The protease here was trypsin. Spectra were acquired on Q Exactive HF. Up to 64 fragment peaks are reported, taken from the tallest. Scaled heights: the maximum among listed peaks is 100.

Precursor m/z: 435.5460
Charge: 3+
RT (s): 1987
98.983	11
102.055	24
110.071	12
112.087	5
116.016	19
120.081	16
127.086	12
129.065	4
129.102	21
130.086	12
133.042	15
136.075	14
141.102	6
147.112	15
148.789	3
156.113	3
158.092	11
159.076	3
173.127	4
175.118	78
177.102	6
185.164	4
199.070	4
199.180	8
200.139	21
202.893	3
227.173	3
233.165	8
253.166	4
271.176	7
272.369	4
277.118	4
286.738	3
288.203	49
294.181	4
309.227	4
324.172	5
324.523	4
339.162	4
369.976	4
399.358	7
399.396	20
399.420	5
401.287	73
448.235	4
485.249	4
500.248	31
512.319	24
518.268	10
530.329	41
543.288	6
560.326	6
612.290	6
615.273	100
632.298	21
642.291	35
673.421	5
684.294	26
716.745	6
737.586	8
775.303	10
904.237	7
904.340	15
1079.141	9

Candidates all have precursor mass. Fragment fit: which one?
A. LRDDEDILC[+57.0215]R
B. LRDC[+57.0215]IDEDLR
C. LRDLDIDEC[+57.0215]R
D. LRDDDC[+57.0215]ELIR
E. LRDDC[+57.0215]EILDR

Result: D, LRDDDC[+57.0215]ELIR.

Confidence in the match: 99%
Peaks accounted for:
  102.06 E immonium
  112.09 R-NH3 immonium
  127.09 b2-NH3²⁺
  133.04 C(cam) immonium
  158.09 y1-NH3
  175.12 y1
  199.18 internal LI-CO
  227.17 internal LI
  253.17 b2-NH3
  271.18 y2-NH3
  288.20 y2
  401.29 y3
  500.25 b4
  512.32 y4-H2O
  530.33 y4
  615.27 b5
  775.30 b6
  904.34 b7